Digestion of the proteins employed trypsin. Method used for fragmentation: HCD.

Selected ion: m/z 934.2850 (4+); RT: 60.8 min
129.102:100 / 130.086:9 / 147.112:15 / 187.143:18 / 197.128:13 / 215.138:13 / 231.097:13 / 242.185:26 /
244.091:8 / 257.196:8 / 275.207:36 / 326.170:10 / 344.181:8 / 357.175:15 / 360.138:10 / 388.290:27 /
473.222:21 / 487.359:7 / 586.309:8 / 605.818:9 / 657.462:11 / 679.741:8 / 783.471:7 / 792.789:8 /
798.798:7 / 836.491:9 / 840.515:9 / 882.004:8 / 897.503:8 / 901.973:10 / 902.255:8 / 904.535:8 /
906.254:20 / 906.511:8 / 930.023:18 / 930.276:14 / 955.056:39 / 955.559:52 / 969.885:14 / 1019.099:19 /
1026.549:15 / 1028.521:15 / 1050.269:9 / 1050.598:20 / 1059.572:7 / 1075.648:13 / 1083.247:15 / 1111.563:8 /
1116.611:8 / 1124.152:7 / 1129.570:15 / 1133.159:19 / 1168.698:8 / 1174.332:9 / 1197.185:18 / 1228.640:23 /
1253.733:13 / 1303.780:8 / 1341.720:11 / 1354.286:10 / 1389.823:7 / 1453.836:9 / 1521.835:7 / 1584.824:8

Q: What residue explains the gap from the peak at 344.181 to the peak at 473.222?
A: The difference is 129.041, which corresponds to glutamate (E), residue mass 129.043.

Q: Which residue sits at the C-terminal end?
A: Lysine (K)

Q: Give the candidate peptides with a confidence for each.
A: LTEELNKEATVIQDLKTELLQRPGIEDVAVLKK
Confidence: 99%

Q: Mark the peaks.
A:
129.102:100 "y1-H2O" / 130.086:9 "y1-NH3" / 147.112:15 "y1" / 187.143:18 "a2" / 197.128:13 "b2-H2O" / 215.138:13 "b2" / 231.097:13 "int(TE)" / 242.185:26 "int(LK)" /
244.091:8 "int(QD)" / 257.196:8 "y2-H2O" / 275.207:36 "y2" / 326.170:10 "b3-H2O" / 344.181:8 "b3" / 357.175:15 "int(ELN)" / 360.138:10 "int(TEE)" / 388.290:27 "y3" /
473.222:21 "b4" / 487.359:7 "y4" / 586.309:8 "b5" / 605.818:9 "b11-H2O++" / 657.462:11 "y6" / 679.741:8 "y18+++" / 783.471:7 "y14++" / 792.789:8 "?" /
798.798:7 "?" / 836.491:9 "?" / 840.515:9 "?" / 882.004:8 "?" / 897.503:8 "?" / 901.973:10 "?" / 902.255:8 "?" / 904.535:8 "y16++" /
906.254:20 "?" / 906.511:8 "?" / 930.023:18 "p-NH3++++" / 930.276:14 "p-NH3++++ iso1" / 955.056:39 "y17++" / 955.559:52 "y17++ iso1" / 969.885:14 "?" / 1019.099:19 "y18++" /
1026.549:15 "b27+++" / 1028.521:15 "b9" / 1050.269:9 "y28+++" / 1050.598:20 "y28+++ iso1" / 1059.572:7 "b28+++" / 1075.648:13 "y19++" / 1083.247:15 "b29+++" / 1111.563:8 "b10-H2O" /
1116.611:8 "?" / 1124.152:7 "y20-H2O++" / 1129.570:15 "b10" / 1133.159:19 "y20++" / 1168.698:8 "y11" / 1174.332:9 "?" / 1197.185:18 "y21++" / 1228.640:23 "b11" /
1253.733:13 "y22++" / 1303.780:8 "?" / 1341.720:11 "b12" / 1354.286:10 "?" / 1389.823:7 "?" / 1453.836:9 "y26++" / 1521.835:7 "?" / 1584.824:8 "b14"

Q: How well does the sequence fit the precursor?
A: Referenced to the computed m/z of 934.2792, the error is +6.2 ppm.

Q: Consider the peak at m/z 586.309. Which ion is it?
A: mz=586.309; ion=b5; description=the first 5 residues (LTEEL), charge 1+

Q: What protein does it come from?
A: Early endosome antigen 1 (EEA1, Q15075), residues 196 to 228.